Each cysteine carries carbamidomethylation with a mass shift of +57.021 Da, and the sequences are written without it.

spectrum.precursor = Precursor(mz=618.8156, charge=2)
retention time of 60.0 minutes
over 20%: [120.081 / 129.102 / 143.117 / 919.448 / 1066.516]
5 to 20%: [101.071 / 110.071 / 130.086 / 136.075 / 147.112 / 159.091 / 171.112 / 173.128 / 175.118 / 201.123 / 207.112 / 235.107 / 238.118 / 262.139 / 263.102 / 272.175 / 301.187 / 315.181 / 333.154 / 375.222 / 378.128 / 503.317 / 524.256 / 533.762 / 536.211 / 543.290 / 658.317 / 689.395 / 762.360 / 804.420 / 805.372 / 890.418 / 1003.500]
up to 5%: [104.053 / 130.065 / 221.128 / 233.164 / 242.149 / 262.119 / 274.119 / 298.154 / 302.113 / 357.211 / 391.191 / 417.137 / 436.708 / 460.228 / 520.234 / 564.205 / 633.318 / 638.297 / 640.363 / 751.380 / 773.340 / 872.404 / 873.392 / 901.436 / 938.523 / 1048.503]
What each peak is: y1 +K at 147.112, y2 +D at 262.139, y3 +L at 375.222, y4 +K at 503.317, y5 +W at 689.395, y6 +D at 804.420, y7 +D at 919.448, y7²⁺ at 460.228, y8 +F at 1066.516, y8²⁺ at 533.762, b2 +GL at 171.112, y1-H2O at 129.102, y1-NH3 at 130.086, y3-H2O at 357.211, y7-H2O at 901.436, y8-H2O at 1048.503, a2 at 143.117, internal FD-CO at 235.107, internal FD at 263.102, internal DW-CO at 274.119, internal DW at 302.113, internal WK at 315.181, internal FDD at 378.128, internal DDW at 417.137, internal DWKL at 543.290, internal FDDW at 564.205, F immonium at 120.081, W immonium at 159.091
ID: GLFDDWKLDK
Confidence in the match: secure, 99%
Modified residues: none | Elemental formula: C58H85N13O17 | Precursor error: -1.6 ppm | Share of listed intensity explained: 68% | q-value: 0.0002 | Source protein: Lipoxygenase homology domain-containing protein 1-like (LOC116288379, A0A6P8HEM2) | Residues: 102-111 | Measured neutral mass: 1235.617 Da

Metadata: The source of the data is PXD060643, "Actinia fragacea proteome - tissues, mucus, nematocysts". Sample: Actinia fragacea. The sample: material: nematocysts; extract: SDT buffer protein extract, trypsin digest. Proteolysis: trypsin. Mass spectrometer used: Q Exactive HF.